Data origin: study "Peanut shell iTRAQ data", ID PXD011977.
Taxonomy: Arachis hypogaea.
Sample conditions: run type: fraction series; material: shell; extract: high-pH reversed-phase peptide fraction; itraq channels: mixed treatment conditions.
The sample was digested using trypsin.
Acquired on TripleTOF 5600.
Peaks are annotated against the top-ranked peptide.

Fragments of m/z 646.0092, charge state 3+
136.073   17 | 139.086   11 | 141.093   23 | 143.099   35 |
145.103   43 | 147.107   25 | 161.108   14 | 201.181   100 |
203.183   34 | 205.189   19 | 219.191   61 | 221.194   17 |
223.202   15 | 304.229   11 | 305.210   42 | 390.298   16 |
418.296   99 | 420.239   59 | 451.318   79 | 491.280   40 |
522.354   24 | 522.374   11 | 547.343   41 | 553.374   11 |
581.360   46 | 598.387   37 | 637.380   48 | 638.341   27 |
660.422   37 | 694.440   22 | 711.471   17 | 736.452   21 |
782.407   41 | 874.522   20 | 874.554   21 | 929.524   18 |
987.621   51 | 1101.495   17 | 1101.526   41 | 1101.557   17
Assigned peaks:
m/z 420.24: b1
m/z 451.32: y1
m/z 491.28: b2
m/z 522.35: y2
m/z 637.38: y3
m/z 638.34: b3
m/z 736.45: y4
m/z 782.41: b5
m/z 1101.53: b8
Best candidate: (itraq8)-DAFSGFGDVVDAK(itraq8)
Probability: 0.99
PTMs: an iTRAQ 8-plex tag on the N-terminus and an iTRAQ 8-plex tag on K13
Bonds covered: 9 of 12
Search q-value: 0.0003
Protein's organism: Arachis hypogaea